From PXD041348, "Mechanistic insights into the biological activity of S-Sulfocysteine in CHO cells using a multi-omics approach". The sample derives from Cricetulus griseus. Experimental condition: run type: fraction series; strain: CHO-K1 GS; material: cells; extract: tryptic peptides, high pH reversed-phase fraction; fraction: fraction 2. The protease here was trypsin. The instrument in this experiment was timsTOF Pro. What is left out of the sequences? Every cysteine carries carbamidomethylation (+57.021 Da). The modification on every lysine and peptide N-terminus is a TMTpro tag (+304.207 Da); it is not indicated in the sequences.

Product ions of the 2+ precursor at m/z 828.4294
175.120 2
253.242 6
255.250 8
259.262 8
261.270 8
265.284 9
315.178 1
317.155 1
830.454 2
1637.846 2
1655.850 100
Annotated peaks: 175.120 [y1+ +R]; 1655.850 [precursor+]
Proposed peptides:
#1 STSSAASLASQGER (0.60)
#2 something else (0.40)
Precursor neutral mass: 1654.844 Da